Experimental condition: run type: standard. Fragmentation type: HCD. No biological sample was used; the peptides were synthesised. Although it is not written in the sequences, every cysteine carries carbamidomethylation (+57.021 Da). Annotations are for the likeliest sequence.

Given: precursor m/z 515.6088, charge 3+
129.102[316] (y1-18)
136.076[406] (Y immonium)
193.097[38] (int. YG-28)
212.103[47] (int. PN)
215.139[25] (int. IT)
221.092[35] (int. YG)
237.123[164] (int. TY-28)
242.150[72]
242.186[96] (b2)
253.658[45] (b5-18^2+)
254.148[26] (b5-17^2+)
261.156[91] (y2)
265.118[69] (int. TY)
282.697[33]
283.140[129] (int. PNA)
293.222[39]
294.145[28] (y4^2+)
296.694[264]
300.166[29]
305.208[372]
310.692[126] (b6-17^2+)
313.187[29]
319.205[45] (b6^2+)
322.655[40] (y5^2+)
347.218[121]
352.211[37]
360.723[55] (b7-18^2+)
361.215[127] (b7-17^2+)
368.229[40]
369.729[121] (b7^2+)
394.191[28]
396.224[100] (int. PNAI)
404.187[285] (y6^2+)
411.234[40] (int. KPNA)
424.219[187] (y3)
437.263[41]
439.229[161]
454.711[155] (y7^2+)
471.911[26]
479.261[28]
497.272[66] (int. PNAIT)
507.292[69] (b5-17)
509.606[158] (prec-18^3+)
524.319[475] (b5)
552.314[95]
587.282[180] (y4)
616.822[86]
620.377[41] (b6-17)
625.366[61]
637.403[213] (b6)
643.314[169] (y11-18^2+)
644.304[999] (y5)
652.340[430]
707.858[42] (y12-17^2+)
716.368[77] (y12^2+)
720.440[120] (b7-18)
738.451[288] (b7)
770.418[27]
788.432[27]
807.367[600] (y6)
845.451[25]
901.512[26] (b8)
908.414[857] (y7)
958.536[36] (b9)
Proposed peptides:
1. IKPNAITYGYYNK	confident
Modifications: none
Chemical formula: C73H109N17O20
Calculated monoisotopic mass: 1543.8035 Da
Matched intensity: 78%
Bond coverage: 9 of 12
Observed mass: 1543.805 Da